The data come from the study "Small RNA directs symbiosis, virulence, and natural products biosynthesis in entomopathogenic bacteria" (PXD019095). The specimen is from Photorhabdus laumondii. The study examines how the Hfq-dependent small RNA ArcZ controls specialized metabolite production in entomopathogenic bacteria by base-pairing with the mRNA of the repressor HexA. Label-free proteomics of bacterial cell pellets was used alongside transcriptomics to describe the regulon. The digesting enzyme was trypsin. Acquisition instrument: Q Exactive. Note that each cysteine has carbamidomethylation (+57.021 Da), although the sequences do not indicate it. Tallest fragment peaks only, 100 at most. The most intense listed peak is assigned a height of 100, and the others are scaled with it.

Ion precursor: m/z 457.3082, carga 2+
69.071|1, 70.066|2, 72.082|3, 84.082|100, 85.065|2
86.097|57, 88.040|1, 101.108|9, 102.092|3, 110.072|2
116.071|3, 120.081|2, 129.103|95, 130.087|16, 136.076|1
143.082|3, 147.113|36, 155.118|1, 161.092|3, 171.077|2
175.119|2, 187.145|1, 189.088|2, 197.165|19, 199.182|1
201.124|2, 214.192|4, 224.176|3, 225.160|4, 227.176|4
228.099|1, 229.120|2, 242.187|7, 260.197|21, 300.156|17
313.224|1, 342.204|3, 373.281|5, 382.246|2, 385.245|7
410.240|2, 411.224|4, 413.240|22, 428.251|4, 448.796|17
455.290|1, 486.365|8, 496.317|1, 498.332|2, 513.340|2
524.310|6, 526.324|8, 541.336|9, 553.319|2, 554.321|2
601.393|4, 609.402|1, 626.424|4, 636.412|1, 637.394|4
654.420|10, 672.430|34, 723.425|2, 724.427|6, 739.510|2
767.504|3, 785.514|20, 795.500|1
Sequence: KIADIIIK
ID confidence: 99%
Modifications: none; Elemental formula: C43H80N10O11; Calculated mass: 912.6008 Da; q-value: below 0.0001; Protein's organism: Photorhabdus laumondii; Precursor neutral mass: 912.602 Da
Peaks accounted for:
147.11,y(1)
260.20,y(2)
373.28,y(3)
486.37,y(4)
601.39,y(5)
672.43,y(6)
785.51,y(7)
242.19,b(2)
313.22,b(3)
428.25,b(4)
541.34,b(5)
654.42,b(6)
767.50,b(7)
129.10,y(1)-H2O
130.09,y(1)-NH3
224.18,b(2)-H2O
225.16,b(2)-NH3
410.24,b(4)-H2O
411.22,b(4)-NH3
524.31,b(5)-NH3
636.41,b(6)-H2O
637.39,b(6)-NH3
101.11,a(1)
214.19,a(2)
513.34,a(5)
626.42,a(6)
739.51,a(7)
448.80,parent-NH3++
199.18,int. II-CO
201.12,int. DI-CO
227.18,int. II
229.12,int. DI
300.16,int. IAD
342.20,int. DII
413.24,int. IADI
455.29,int. DIII
84.08,immonium K-NH3
86.10,immonium L/I
88.04,immonium D